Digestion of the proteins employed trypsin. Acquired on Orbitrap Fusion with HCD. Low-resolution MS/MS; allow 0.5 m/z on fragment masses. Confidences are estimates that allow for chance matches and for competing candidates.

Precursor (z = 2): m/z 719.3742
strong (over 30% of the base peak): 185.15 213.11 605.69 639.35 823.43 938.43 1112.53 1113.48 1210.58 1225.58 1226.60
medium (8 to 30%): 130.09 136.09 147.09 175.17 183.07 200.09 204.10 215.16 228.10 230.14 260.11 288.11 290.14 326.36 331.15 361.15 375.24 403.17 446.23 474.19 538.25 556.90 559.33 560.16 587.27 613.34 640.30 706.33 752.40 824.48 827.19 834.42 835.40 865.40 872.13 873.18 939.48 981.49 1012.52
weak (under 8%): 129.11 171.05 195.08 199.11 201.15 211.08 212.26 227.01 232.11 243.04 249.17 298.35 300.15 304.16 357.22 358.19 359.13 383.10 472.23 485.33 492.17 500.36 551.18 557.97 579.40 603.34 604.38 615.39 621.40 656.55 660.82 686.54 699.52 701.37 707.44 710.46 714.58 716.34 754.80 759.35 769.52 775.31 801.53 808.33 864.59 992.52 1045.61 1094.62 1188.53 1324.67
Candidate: LVLC[+71.0371]DALTYAER
Posterior probability: 90%
Mods: propionamide on C4 | Monoisotopic mass: 1436.7334 Da | Mass error: +0.3 ppm | Backbone bonds with an ion: 11 of 11 | Precursor neutral mass: 1436.734 Da | Order not shown by the fragments: none
What each peak is: {"136.09": "imm Y", "175.17": "y1", "185.15": "a2", "195.08": "b2-18", "213.11": "b2", "298.35": "a3", "304.16": "y2", "326.36": "b3", "357.22": "y3-18", "375.24": "y3", "403.17": "y7-18^2", "472.23": "a4", "500.36": "b4", "538.25": "y4", "556.90": "y9^2", "587.27": "a5", "613.34": "y10^2", "615.39": "b5", "639.35": "y5", "640.30": "y5+i", "710.46": "p-18^2", "752.40": "y6", "823.43": "y7", "824.48": "y7+i", "938.43": "y8", "939.48": "y8+i", "1045.61": "b9-18", "1112.53": "y9", "1113.48": "y9+i", "1225.58": "y10", "1226.60": "y10+i", "1324.67": "y11"}